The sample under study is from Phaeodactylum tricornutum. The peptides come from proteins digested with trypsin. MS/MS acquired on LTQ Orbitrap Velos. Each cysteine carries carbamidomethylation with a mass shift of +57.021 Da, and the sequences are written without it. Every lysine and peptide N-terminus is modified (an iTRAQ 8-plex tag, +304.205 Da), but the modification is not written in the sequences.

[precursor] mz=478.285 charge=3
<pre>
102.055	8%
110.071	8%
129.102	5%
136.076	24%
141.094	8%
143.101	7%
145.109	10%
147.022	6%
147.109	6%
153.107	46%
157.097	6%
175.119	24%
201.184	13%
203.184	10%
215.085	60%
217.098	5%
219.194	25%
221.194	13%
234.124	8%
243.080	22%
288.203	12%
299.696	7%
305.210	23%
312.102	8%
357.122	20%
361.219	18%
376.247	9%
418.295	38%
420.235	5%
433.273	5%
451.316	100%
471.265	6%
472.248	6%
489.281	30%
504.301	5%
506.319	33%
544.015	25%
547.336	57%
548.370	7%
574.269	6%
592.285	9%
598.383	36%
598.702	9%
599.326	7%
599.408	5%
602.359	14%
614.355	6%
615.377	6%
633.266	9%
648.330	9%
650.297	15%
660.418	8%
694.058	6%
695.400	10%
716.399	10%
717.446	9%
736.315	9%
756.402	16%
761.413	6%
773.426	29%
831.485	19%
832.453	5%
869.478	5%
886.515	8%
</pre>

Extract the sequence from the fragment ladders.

Precursor: m/z 478.285; charge: 3+; neutral mass: 1431.833 Da.

Series: y; read from: C-terminus; start: water plus a proton (19.018):
y1 175.119: +156.101 = R
y3 361.219: +186.100 = a gap that may be S + V (this step gives no order)
y4 489.281: +128.062 = Q
y5 602.359: +113.078 = L/I
y6 716.399: +114.040 = N
y7 773.426: +57.027 = G
y8 886.515: +113.089 = L/I
Gap between the last y ion and the whole peptide (MH+): 546.33 = a gap that may be E + L/I, or N + Q, after taking off the terminal +304.21 (this step gives no order)

The b ladder begins at 1.007 (a proton) and is read from the N-terminus:
b1 418.295: +417.288 = L/I with the terminal +304.21
b2 547.336: +129.041 = E
b3 660.418: +113.082 = L/I
b4 717.446: +57.028 = G
b5 831.485: +114.039 = N

So far the sequence reads LELGNLQ[186.100]R, with masses in place of the unread parts. Read L as L or I.

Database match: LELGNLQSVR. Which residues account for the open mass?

SV accounts for the 186.100 gap (calc. 186.100).
Whole peptide: calculated 1431.835 Da, measured 1431.833.

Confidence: confident, 99%
Peak assignments: b2 = 547.34, b1 = 418.30, y4 = 489.28, y7 = 773.43, y1 = 175.12, tag ion = 305.21, b5 = 831.49, y3 = 361.22, y7-17 = 756.40, y5 = 602.36, y6 = 716.40, b4 = 717.45, E immonium = 102.06, b3 = 660.42, y8 = 886.52, y4-17 = 472.25, y4-18 = 471.27, y8-17 = 869.48